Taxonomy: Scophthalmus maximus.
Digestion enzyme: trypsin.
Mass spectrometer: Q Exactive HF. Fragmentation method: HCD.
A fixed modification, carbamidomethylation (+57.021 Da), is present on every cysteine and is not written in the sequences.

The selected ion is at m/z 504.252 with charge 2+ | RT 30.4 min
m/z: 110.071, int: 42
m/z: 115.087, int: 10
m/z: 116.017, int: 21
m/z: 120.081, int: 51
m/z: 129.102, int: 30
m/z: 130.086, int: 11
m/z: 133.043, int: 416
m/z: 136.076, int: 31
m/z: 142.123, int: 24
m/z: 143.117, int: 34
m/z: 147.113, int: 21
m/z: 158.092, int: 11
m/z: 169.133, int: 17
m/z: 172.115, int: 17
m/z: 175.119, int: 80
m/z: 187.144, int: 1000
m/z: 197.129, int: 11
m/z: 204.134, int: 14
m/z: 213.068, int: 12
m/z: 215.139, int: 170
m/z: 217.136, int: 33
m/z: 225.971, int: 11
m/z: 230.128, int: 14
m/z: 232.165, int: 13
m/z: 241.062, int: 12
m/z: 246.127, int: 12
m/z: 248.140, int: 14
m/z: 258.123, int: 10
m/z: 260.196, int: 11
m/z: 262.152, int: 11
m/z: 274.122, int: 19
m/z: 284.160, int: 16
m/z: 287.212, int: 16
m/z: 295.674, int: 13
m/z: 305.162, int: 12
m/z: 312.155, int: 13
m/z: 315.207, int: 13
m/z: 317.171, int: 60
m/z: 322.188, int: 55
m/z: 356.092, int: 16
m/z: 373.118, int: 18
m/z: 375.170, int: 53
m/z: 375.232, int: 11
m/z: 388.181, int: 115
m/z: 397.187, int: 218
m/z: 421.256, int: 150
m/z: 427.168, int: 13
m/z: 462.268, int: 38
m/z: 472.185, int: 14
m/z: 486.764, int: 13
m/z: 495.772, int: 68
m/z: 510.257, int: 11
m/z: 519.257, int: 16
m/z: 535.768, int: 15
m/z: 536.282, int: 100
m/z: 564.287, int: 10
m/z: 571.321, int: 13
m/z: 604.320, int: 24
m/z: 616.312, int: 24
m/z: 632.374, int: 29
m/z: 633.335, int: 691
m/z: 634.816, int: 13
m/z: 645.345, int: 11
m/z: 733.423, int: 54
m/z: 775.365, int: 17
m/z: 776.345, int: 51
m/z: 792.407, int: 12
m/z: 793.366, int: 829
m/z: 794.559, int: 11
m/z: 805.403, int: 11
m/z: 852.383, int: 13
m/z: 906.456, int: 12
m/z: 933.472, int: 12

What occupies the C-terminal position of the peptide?
It is arginine (R).

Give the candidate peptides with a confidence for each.
TICPDVFR
Probability: 99%
Lower-ranked matches: none found

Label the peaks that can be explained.
m/z 175.119: y1
m/z 322.188: y2
m/z 421.256: y3
m/z 536.282: y4
m/z 633.335: y5
m/z 317.171: y5++
m/z 793.366: y6
m/z 397.187: y6++
m/z 906.456: y7
m/z 215.139: b2
m/z 375.170: b3
m/z 158.092: y1-NH3
m/z 305.162: y2-NH3
m/z 519.257: y4-NH3
m/z 616.312: y5-NH3
m/z 776.345: y6-NH3
m/z 388.181: y6-H2O++
m/z 197.129: b2-H2O
m/z 187.144: a2
m/z 246.127: internal IC-CO
m/z 274.122: internal IC
m/z 312.155: internal PDV
m/z 373.118: internal CPD
m/z 472.185: internal CPDV
m/z 120.081: immonium F
m/z 133.043: immonium C(cam)